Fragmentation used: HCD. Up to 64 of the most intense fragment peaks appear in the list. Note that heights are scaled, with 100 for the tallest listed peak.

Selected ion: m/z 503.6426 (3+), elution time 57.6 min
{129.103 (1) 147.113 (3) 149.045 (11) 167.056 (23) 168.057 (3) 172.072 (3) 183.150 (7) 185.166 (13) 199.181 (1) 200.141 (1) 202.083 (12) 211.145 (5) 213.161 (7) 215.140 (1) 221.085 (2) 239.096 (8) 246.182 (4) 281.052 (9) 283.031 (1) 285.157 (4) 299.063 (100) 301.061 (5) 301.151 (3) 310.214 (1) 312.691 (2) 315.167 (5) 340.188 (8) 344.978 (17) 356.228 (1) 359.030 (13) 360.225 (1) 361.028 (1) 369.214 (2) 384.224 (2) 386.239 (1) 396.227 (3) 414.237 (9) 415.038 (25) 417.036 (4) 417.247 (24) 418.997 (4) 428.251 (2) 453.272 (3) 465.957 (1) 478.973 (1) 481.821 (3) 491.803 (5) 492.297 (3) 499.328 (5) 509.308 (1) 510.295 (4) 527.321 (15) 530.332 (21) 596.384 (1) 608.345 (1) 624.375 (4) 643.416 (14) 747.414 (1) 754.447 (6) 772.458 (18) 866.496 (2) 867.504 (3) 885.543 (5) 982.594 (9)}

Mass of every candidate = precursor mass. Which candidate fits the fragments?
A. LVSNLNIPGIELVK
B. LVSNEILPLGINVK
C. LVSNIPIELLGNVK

LVSNIPIELLGNVK, listed as C. Matched b and y ions by option: 8 for A, 8 for B and 15 for C.

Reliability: 0.99
Peaks accounted for: 417.247 (y4); 530.332 (y5); 772.458 (y7); 527.321 (b5); 643.416 (y6); 185.166 (a2); 414.237 (b4); 982.594 (y9); 340.188 (int PIE); 213.161 (b2); 754.447 (y7-H2O); 315.167 (int SNI); 491.803 (y9++); 885.543 (y8); 499.328 (a5); 510.295 (b5-NH3); 624.375 (b6); 285.157 (int LGN); 246.182 (y2); 147.113 (y1); 301.151 (int VSN); 396.227 (b4-H2O); 453.272 (int IPIE); 866.496 (b8); 384.224 (int LGNV); 129.103 (y1-H2O); 386.239 (a4); 509.308 (b5-H2O); 360.225 (y3)